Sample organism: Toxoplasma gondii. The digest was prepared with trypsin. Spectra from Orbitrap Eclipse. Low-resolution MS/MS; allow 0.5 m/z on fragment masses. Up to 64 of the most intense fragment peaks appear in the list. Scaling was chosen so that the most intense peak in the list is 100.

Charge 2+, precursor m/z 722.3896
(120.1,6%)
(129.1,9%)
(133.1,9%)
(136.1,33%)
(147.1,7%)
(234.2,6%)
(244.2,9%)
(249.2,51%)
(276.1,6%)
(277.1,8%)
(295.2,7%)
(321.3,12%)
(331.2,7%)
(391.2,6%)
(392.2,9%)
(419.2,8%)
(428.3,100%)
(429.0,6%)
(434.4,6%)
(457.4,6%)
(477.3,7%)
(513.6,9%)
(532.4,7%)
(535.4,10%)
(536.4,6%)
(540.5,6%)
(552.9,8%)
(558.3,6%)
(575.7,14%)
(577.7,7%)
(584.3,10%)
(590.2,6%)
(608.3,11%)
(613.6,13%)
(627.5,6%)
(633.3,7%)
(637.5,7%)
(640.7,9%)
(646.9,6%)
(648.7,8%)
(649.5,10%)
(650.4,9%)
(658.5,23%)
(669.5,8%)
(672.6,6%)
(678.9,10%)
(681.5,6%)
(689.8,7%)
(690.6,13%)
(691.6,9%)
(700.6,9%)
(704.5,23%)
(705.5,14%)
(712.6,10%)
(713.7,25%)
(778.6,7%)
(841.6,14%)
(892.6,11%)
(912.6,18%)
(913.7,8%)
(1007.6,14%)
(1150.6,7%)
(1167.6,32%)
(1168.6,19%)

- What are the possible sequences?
  FAAEIAHNISSRK, 99%

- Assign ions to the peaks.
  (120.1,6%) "unassigned"
(129.1,9%) "y1-H2O"
(133.1,9%) "unassigned"
(136.1,33%) "unassigned"
(147.1,7%) "y1"
(234.2,6%) "unassigned"
(244.2,9%) "unassigned"
(249.2,51%) "unassigned"
(276.1,6%) "unassigned"
(277.1,8%) "unassigned"
(295.2,7%) "unassigned"
(321.3,12%) "unassigned"
(331.2,7%) "unassigned"
(391.2,6%) "a4"
(392.2,9%) "unassigned"
(419.2,8%) "b4"
(428.3,100%) "unassigned"
(429.0,6%) "unassigned"
(434.4,6%) "unassigned"
(457.4,6%) "unassigned"
(477.3,7%) "y4"
(513.6,9%) "y9²⁺"
(532.4,7%) "b5"
(535.4,10%) "unassigned"
(536.4,6%) "unassigned"
(540.5,6%) "unassigned"
(552.9,8%) "unassigned"
(558.3,6%) "unassigned"
(575.7,14%) "unassigned"
(577.7,7%) "unassigned"
(584.3,10%) "unassigned"
(590.2,6%) "unassigned"
(608.3,11%) "unassigned"
(613.6,13%) "y11²⁺"
(627.5,6%) "unassigned"
(633.3,7%) "unassigned"
(637.5,7%) "unassigned"
(640.7,9%) "unassigned"
(646.9,6%) "unassigned"
(648.7,8%) "unassigned"
(649.5,10%) "unassigned"
(650.4,9%) "unassigned"
(658.5,23%) "unassigned"
(669.5,8%) "unassigned"
(672.6,6%) "unassigned"
(678.9,10%) "unassigned"
(681.5,6%) "unassigned"
(689.8,7%) "unassigned"
(690.6,13%) "unassigned"
(691.6,9%) "unassigned"
(700.6,9%) "unassigned"
(704.5,23%) "y6"
(705.5,14%) "y6+i"
(712.6,10%) "unassigned"
(713.7,25%) "p-H2O²⁺"
(778.6,7%) "unassigned"
(841.6,14%) "y7"
(892.6,11%) "unassigned"
(912.6,18%) "y8"
(913.7,8%) "y8+i"
(1007.6,14%) "y9-H2O"
(1150.6,7%) "unassigned"
(1167.6,32%) "unassigned"
(1168.6,19%) "unassigned"

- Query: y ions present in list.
  y1, y4, y6, y7, y8, y9 and y11.

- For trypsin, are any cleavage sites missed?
  The number of missed sites is 1: after R12.

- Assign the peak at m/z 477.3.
  m/z 477.3 = y4; the last 4 residues (SSRK), charge 1+.

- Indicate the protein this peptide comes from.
  Ribosomal protein RPL32 (RPL32, A0A125YTP4), residues 94 to 106.